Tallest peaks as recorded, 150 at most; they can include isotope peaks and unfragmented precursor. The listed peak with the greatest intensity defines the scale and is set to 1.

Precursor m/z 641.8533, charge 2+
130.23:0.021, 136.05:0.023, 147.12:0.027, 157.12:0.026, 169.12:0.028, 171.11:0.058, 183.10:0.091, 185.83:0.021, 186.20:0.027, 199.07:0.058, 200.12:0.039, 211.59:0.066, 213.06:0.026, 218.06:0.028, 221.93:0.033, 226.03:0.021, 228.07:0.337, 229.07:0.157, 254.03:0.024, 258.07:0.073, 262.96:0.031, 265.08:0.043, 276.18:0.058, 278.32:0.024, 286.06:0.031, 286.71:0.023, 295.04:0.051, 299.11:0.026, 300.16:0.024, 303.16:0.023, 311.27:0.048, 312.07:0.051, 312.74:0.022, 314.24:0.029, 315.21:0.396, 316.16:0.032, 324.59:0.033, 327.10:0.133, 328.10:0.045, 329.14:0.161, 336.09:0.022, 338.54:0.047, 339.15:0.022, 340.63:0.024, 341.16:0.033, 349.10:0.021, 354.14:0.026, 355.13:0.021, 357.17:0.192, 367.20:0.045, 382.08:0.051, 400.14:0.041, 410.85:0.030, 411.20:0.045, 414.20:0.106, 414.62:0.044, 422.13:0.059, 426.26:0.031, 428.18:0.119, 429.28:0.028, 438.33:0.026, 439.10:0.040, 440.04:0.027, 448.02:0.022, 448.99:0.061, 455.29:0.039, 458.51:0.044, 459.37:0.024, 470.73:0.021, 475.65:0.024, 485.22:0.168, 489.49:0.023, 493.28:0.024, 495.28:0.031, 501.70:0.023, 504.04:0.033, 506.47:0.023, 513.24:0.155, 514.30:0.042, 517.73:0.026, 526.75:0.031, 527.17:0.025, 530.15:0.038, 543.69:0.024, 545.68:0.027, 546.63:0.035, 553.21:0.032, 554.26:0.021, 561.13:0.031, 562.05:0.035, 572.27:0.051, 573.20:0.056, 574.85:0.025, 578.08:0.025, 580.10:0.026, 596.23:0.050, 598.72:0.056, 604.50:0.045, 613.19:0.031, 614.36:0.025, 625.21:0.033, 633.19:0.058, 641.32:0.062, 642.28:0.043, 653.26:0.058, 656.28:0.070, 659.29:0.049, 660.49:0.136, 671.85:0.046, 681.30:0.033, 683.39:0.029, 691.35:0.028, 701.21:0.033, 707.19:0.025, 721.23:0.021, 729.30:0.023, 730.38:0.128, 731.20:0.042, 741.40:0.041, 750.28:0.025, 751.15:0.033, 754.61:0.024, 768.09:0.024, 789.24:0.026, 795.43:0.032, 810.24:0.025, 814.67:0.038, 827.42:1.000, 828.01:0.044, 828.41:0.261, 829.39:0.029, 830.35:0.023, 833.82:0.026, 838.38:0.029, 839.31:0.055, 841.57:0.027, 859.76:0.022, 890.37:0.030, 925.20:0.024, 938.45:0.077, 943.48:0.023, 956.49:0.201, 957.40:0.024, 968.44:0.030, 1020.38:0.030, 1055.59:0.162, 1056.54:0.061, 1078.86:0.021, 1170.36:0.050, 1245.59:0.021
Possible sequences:
* GAVVEPASSGLPAK 0.99
PTMs: none | Calculated monoisotopic mass: 1281.6929 Da | Backbone bonds with an ion: 10 of 13 | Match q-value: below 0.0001 | Taxon: Trichodesmium erythraeum | Precursor neutral mass: 1281.692 Da | Order taken from the database: G1-V3, G10-L11
Labelled peaks:
y1 147.12
y2 218.06
y3 315.21
y5 485.22
y6 572.27
y7 659.29
y8 730.38
y9 827.42
y9^2 414.20
y10 956.49
y11 1055.59
b3 228.07
b4 327.10
b6 553.21
b11 968.44
y4-NH3 411.20
y10-H2O 938.45
y8-H2O^2 or y8-NH3^2 357.17
y4 or a5 428.18
y8+i 731.20
y10+i 957.40
y11+i 1056.54

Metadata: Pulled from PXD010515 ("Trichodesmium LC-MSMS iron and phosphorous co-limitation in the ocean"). Sample origin: Trichodesmium erythraeum IMS101. Sample conditions: strain: IMS101. The protein sample was treated with trypsin for digestion. Spectrometer: Orbitrap Fusion. MS2 resolution: low (0.5 m/z tolerance).